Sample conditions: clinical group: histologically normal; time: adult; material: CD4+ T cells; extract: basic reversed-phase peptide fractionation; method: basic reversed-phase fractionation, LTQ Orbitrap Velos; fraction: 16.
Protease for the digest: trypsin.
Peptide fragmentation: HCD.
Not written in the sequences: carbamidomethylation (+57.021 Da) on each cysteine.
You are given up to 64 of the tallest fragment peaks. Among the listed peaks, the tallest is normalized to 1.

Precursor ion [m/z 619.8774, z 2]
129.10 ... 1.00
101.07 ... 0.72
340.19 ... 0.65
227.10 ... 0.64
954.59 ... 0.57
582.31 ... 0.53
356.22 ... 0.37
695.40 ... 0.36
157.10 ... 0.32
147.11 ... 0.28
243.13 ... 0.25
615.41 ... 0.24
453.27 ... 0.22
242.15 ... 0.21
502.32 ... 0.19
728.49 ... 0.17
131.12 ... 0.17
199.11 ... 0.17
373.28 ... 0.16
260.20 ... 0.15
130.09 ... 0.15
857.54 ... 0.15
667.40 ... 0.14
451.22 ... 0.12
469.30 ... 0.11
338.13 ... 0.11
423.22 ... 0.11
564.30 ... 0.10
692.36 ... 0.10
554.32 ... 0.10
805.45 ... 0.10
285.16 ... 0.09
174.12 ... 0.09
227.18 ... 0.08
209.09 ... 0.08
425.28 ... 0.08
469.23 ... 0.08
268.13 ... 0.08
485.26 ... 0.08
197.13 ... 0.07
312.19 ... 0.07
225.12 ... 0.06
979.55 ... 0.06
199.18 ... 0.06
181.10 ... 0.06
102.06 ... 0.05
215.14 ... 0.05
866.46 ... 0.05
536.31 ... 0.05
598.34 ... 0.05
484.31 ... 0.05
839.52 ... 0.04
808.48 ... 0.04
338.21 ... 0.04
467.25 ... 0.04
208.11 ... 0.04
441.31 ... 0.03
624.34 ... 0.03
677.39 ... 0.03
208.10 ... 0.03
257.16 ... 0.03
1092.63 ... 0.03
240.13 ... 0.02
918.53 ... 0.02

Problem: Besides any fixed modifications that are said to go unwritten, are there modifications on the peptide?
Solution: Yes, the peptide is modified: carbamylation on the N-terminus.

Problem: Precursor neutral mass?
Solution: Result 1237.740 Da; calc: (m/z − 1.00728) × 2.

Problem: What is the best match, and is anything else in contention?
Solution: (+43.01)-IQPEILELIK [99%]

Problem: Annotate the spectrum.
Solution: y1+ +K = 147.11, y2+ +I = 260.20, y3+ +L = 373.28, y4+ +E = 502.32, y5+ +L = 615.41, y6+ +I = 728.49, y7+ +E = 857.54, y8+ +P = 954.59, b1+ +(+43.01)-I = 157.10, b2+ +Q = 285.16, b5+ +PEI = 624.34, b7+ +LE = 866.46, b8+ +L = 979.55, b9+ +I = 1092.63, y1-NH3+ = 130.09, y4-H2O+ = 484.31, y7-H2O+ = 839.52, b2-NH3+ = 268.13, a1+ = 129.10, a2+ = 257.16, int. EIL-H2O = 338.21, int. PEI = 340.19, int. EIL = 356.22, int. PEIL = 453.27, int. ILEL = 469.30, int. EILE = 485.26, int. PEILE = 582.31, int. PEILEL = 695.40, imm. Q = 101.07, imm. E = 102.06

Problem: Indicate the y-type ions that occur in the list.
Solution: y1, y2, y3, y4, y5, y6, y7 and y8.

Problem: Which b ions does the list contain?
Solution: b1, b2, b5, b7, b8 and b9.